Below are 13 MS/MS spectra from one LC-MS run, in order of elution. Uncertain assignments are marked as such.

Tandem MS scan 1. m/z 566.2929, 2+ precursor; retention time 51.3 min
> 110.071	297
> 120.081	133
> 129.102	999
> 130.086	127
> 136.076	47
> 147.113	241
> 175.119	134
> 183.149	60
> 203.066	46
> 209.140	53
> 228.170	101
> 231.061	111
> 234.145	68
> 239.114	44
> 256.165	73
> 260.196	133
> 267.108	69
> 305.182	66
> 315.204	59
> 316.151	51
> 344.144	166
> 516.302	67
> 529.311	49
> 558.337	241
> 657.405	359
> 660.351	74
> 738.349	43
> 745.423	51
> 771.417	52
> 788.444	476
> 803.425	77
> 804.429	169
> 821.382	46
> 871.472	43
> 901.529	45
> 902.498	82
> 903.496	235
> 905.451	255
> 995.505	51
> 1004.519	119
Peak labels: y1 +K at 147.113; y3 +PA at 315.204; y5 +SR at 558.337; y6 +V at 657.405; y7 +M at 788.444; y8 +I at 901.529; b2 +DD at 231.061; b3 +I at 344.144; y1-H2O at 129.102; y1-NH3 at 130.086; y7-NH3 at 771.417; a2 at 203.066; a3 at 316.151
Interpretation: DDIMVSRPAK 0.99
Precursor error: -3.7 ppm | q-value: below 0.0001 | Residues the ladder does not order: S6-R7, P8-A9

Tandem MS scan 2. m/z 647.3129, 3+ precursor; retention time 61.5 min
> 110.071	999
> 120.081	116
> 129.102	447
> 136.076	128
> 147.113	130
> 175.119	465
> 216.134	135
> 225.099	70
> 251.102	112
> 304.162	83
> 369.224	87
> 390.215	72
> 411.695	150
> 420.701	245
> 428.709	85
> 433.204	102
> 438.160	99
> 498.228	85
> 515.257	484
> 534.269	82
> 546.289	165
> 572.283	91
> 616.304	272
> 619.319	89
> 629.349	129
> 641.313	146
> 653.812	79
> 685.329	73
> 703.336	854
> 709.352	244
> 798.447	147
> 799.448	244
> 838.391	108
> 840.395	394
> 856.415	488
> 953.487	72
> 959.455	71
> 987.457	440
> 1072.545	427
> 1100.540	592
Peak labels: y1 +R at 175.119; y5 at 515.257; y6 +T at 616.304; y7 +S at 703.336; y8 +H at 840.395; y8++ at 420.701; y9 +L at 953.487; b8 at 856.415; b8++ at 428.709; b9 +M at 987.457; b10 +L at 1100.540; y5-NH3 at 498.228; y7-H2O at 685.329; y8-H2O++ at 411.695; b12-H2O++ at 653.812; a9 at 959.455; a10 at 1072.545; precursor-H2O+++ at 641.313; internal HS at 225.099; immonium H at 110.071
Interpretation: VADRSPTEMLHSTPAGDR 0.90
Precursor error: -2.5 ppm | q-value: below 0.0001 | Residues the ladder does not order: V1-E8, P14-D17

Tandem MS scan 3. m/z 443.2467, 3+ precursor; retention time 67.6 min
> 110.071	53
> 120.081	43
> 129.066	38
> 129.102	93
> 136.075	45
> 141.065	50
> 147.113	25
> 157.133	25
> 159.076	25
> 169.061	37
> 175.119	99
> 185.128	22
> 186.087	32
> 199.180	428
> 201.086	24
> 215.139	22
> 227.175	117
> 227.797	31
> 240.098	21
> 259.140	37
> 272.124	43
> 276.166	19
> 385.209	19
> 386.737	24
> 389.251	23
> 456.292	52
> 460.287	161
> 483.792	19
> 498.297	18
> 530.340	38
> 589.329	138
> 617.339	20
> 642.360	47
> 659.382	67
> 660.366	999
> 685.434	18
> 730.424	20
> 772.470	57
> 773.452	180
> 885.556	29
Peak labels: y1 +R at 175.119; y4 +NIK at 530.340; y5 +E at 659.382; y6 +L at 772.470; y6++ at 386.737; y7 +L at 885.556; b2 +GQ at 186.087; y5-NH3 at 642.360; b2-NH3 at 169.061
Interpretation: GQEQLLENIKR 0.90
Precursor error: -5.5 ppm | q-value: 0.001 | Residues the ladder does not order: G1-Q2, E3-Q4, N8-K10
Likely interfering peptide: IIAEALTR (2+), giving b2 at 227.175; y2 at 276.166; y3 at 389.251; y4 at 460.287; y5 at 589.329; y6 at 660.366; y7 at 773.452

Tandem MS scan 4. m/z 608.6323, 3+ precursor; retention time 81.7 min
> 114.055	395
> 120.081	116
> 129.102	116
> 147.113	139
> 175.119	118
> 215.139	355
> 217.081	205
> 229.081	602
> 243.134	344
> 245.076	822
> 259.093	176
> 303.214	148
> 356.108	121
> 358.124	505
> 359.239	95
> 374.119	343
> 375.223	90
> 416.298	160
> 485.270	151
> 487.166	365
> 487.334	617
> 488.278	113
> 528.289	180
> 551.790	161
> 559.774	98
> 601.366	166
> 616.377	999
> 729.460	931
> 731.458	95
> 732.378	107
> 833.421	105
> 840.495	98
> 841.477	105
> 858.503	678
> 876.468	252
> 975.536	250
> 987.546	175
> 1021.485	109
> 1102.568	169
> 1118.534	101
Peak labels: y1 +R at 175.119
Interpretation: IHDQAVAMC[Carbamidomethyl]LDGQPLR 0.60

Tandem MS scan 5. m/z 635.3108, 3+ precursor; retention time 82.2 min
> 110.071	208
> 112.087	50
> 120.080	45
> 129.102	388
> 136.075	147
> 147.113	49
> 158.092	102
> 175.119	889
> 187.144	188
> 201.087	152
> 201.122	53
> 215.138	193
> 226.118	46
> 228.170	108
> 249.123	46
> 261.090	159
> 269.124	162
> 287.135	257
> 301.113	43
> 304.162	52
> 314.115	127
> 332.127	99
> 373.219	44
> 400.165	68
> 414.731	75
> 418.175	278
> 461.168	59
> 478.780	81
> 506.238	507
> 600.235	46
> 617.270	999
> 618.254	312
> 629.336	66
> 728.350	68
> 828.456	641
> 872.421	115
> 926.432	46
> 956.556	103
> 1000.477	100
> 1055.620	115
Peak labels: y1 +K at 147.113; y6 at 728.350; b3 +DGQ at 301.113; b5++ +VH at 269.124; b8 +LFE at 926.432; y1-H2O at 129.102; immonium H at 110.071; immonium F at 120.080
Interpretation: DGQVHLFEHILNGHC[Carbamidomethyl]K 0.90
Precursor error: -2.8 ppm | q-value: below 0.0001 | Residues the ladder does not order: D1-Q3, V4-H5, L6-E8, H9-I10, L11-C15
Likely interfering peptide: EVYMGNVIQGGEGQAPTR (3+), giving y1 at 175.119; y3 at 373.219; y6 at 629.336; y9 at 872.421; y10 at 1000.477

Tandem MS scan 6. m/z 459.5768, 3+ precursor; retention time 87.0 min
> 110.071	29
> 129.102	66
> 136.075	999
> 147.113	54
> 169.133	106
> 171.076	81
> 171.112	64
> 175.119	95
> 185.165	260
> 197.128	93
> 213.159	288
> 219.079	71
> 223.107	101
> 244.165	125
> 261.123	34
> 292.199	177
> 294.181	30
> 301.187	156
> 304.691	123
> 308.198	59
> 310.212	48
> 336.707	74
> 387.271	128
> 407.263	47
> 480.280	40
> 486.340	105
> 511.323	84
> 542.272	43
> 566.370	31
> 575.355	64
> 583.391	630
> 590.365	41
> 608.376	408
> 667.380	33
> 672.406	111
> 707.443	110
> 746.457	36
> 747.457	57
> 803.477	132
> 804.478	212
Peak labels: y1 +K at 147.113; y2 +P at 244.165; b5 at 542.272; y1-H2O at 129.102; immonium H at 110.071; immonium Y at 136.075
Interpretation: YAHGLISDYIPK 0.90
Precursor error: -3.6 ppm | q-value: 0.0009 | Residues the ladder does not order: Y1-L5, I6-I10
Likely interfering peptide: IVVPPLPGK (2+), giving b2 at 213.159; y3 at 301.187; y5 at 511.323; y6 at 608.376; y7 at 707.443

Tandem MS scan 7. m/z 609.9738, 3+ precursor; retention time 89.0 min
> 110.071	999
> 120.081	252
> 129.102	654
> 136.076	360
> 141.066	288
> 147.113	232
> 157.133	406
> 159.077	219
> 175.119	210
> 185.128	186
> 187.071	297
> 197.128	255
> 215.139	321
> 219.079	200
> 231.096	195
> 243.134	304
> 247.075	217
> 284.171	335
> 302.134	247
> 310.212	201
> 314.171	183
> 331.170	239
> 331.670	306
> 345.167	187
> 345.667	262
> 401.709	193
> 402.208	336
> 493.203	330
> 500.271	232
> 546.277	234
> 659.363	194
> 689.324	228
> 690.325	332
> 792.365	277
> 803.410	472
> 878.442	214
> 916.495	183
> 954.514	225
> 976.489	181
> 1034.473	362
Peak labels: y1 +K at 147.113; y2 +H at 284.171; y8 at 954.514; b2 +AD at 187.071; y1-H2O at 129.102; a2 at 159.077; immonium H at 110.071
Interpretation: ADVDMVDKNGWSLLHK 0.90
Precursor error: +0.6 ppm | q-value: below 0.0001 | Residues the ladder does not order: A1-D2, V3-K8, N9-L14

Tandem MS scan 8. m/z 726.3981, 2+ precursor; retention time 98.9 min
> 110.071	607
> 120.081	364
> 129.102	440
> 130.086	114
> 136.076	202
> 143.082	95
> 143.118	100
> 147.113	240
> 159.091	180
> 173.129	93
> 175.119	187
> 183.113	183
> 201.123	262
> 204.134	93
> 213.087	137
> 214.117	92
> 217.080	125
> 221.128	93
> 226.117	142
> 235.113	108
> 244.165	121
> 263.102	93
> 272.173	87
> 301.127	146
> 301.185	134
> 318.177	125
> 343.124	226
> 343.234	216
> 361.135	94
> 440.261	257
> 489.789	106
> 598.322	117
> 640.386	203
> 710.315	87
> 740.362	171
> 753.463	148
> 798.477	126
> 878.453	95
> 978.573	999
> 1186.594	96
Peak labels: y1 +R at 175.119; y2 +P at 272.173; y4 +PA at 440.261; y7 +LTV at 753.463; y9 +PQ at 978.573; y9++ at 489.789; b2 +DT at 217.080; b4 +GS at 361.135; b4-H2O at 343.124
Interpretation: DTGSLPQLTVPAPR 0.99
Precursor error: +2.5 ppm | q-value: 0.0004 | Residues the ladder does not order: D1-T2, G3-S4, P6-Q7, L8-V10, P11-A12

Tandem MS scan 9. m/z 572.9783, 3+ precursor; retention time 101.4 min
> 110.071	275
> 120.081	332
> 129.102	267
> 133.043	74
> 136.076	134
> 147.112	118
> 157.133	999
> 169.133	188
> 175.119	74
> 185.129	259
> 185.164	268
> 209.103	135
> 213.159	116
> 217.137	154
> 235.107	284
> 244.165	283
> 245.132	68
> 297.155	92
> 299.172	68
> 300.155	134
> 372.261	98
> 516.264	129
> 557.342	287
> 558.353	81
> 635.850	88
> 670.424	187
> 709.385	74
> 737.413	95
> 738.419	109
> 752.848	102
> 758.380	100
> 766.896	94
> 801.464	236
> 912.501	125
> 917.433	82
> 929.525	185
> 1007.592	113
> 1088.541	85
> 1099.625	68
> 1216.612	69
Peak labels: y1 +K at 147.112; y2 +P at 244.165; y3 +K at 372.261; y5 +GQ at 557.342; y6 +L at 670.424; y7 +M at 801.464; y8 +Q at 929.525; y10 +GL at 1099.625; y12++ +GN at 635.850; y13++ +F at 709.385; y14++ +D at 766.896; b2 +AL at 185.129; b3 +D at 300.155; y1-H2O at 129.102; y8-NH3 at 912.501; y14-NH3++ at 758.380; a2 at 157.133; internal ML-CO at 217.137; internal ML at 245.132; internal GLQ at 299.172; immonium F at 120.081
Interpretation: ALDFGNGLQMLGQKPK 0.90
Precursor error: +5.9 ppm | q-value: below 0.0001 | Residues the ladder does not order: A1-L2, G5-N6, G7-L8, G12-Q13

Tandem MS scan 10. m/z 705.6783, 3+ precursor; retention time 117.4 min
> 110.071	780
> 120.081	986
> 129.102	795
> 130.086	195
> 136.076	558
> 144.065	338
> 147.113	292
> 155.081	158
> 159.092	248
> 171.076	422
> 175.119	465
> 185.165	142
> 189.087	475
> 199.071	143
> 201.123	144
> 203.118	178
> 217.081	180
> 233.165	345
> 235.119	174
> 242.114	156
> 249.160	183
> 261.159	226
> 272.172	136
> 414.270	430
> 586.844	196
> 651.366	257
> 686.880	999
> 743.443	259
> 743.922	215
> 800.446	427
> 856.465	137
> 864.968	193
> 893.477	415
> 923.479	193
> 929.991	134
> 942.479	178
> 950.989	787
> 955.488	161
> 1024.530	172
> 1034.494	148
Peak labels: y1 +R at 175.119; b2 +IF at 261.159; a2 at 233.165; immonium F at 120.081; immonium Y at 136.076; immonium W at 159.092
Interpretation: IFYLVADSEEDMNKWVR 0.55

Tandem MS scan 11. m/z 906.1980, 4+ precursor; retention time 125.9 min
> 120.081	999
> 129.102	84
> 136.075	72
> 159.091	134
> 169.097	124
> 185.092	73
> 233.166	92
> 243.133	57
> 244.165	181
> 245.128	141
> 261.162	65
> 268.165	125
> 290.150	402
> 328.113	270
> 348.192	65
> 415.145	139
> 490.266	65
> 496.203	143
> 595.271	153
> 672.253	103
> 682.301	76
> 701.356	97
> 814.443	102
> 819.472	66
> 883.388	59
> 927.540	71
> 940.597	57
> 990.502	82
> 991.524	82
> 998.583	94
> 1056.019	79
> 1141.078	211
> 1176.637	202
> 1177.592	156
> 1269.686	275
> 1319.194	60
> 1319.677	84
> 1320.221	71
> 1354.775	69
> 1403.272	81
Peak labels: y2 +PK at 244.165; y6 at 701.356; y7 +L at 814.443; y8 +L at 927.540; y12 at 1354.775; y18++ at 990.502; y19++ +M at 1056.019; y21++ +GL at 1141.078; b3 +AAF at 290.150; b5 +LS at 490.266; y1-H2O at 129.102; internal PA at 169.097; internal SP at 185.092; internal FL-CO at 233.166; internal FL at 261.162; internal PAV at 268.165; internal PDD at 328.113; internal FLS at 348.192; internal SPDD at 415.145; internal PDDPA at 496.203; internal PDDPAV at 595.271; immonium F at 120.081; immonium W at 159.091
Interpretation: AAFLSPDDPAVWAGLMAAC[Carbamidomethyl]HADDKLALLNNTQPK 0.90
Precursor error: -3.5 ppm | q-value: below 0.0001 | Residues the ladder does not order: A1-F3, L4-S5, P6-A13, G14-L15, A17-D22, D23-A26, N29-Q32, P33-K34

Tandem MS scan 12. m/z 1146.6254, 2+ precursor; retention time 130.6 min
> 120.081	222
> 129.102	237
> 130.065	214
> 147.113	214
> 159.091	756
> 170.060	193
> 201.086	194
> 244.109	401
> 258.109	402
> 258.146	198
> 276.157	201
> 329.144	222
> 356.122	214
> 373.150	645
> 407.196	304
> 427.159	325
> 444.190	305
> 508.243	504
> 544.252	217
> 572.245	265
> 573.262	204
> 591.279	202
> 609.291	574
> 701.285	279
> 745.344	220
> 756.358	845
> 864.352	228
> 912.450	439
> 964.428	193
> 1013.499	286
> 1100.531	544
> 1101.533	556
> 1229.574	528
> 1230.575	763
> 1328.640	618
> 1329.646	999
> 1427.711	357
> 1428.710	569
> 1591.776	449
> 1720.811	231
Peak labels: y7 at 745.344
Interpretation: IAEGVPQLLIVLTAEPSGDDVR 0.60 / KPSSPGPAAAVLEEQRRELEK 0.15
Likely interfering peptide: WGEAGAEYVVESTGVFTTMEK (2+), giving y1 at 147.113; b2 at 244.109; y2 at 276.157; b3 at 373.150; y3 at 407.196; b4 at 444.190; y4 at 508.243; b6 at 572.245; y5 at 609.291; b7 at 701.285; y6 at 756.358; b8 at 864.352; y8 at 912.450; y9 at 1013.499; y10 at 1100.531; y11 at 1229.574; y12 at 1328.640; y13 at 1427.711

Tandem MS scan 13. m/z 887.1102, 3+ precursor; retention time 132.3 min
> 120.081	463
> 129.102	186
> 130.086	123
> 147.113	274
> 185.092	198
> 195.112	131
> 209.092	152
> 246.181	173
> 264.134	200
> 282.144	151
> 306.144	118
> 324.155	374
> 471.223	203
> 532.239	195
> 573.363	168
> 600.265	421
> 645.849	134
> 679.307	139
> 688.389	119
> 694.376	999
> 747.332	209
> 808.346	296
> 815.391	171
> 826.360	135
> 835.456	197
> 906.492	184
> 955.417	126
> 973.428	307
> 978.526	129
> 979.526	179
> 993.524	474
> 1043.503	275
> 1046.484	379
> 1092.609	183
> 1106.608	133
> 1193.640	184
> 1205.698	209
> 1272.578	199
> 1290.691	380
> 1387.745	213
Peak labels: y1 +K at 147.113; y2 +V at 246.181; y5 +LDV at 573.363; y6 +D at 688.389; y7 +F at 835.456; y8 +A at 906.492; y9 +S at 993.524; y10 +I at 1106.608; y11 +S at 1193.640; y12 +P at 1290.691; y12++ at 645.849; y13 +P at 1387.745; y13++ at 694.376; b3 +EPP at 324.155; b7 at 826.360; b8 +F at 973.428; b11 +IAD at 1272.578; y1-H2O at 129.102; y1-NH3 at 130.086; b2-H2O at 209.092; b3-H2O at 306.144; b5-H2O at 532.239; b6-H2O at 679.307; b7-H2O at 808.346; b8-H2O at 955.417; internal PS at 185.092; internal PP at 195.112; internal PPS-H2O at 264.134; internal PPS at 282.144; internal PPEF at 471.223; internal PPEFE at 600.265; internal PPEFEF at 747.332; immonium F at 120.081
Interpretation: EPPPEFEFIADPPSISAFDLDVVK 0.99
Precursor error: -0.7 ppm | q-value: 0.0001 | Residues the ladder does not order: E1-P3, P4-E7, I9-D11, L20-V22

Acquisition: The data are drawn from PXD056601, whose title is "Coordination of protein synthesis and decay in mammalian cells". This sample is of Mus musculus origin. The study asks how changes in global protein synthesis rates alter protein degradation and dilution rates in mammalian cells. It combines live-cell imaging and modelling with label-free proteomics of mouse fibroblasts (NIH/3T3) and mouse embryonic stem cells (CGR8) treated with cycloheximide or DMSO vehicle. FASP digestion (TCEP reduction, iodoacetamide alkylation, trypsin/LysC), C18 StageTip desalting; nanoLC on 50 cm C18 column, 150 min gradient, Orbitrap Exploris 480, data-dependent HCD acquisition, label-free quantification. Proteolysis was carried out with trypsin. Setup: Orbitrap Exploris 480, HCD.